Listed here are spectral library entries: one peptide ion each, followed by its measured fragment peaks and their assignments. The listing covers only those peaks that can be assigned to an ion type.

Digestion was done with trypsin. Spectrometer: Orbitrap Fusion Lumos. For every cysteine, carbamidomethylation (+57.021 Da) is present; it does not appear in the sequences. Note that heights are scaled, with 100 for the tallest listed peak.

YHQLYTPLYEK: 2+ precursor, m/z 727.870
#1 129.10 17 y1-H2O
#2 130.09 9 y1-NH3
#3 136.08 27 imm. Y
#4 147.11 17 y1
#5 183.15 11 internal PL-CO
#6 211.14 16 internal PL
#7 214.15 3 internal QL-CO
#8 242.15 4 internal QL
#9 258.14 17 y2-H2O
#10 265.12 6 internal YT
#11 273.13 27 a2
#12 276.16 11 y2
#13 283.12 4 b2-H2O
#14 293.11 5 internal YE
#15 301.13 100 b2
#16 312.19 4 internal TPL
#17 344.16 2 b5-H2O 2+
#18 374.21 12 internal PLY
#19 405.21 4 internal QLY
#20 411.18 3 b3-H2O
#21 412.17 3 b3-NH3
#22 429.19 39 b3
#23 439.22 26 y3
#24 457.24 2 y7 2+
#25 475.26 10 internal LYTP
#26 503.25 13 internal PLYE
#27 506.26 3 internal QLYT
#28 514.28 2 a4
#29 525.25 2 b4-NH3
#30 542.27 11 b4
#31 552.30 3 y4
#32 631.34 3 y5-H2O
#33 649.36 57 y5
#34 705.34 6 b5
#35 719.35 6 prec-NH3 2+
#36 733.39 2 y6-NH3
#37 750.40 14 y6
#38 788.37 9 b6-H2O
#39 806.39 9 b6
#40 895.46 2 y7-H2O
#41 913.47 13 y7
#42 999.50 3 b8-NH3
#43 1016.52 3 b8
#44 1026.55 16 y8
#45 1136.60 5 y9-H2O
#46 1137.59 14 y9-NH3
#47 1154.61 15 y9
#48 1291.67 5 y10
Estimated confidence: 99%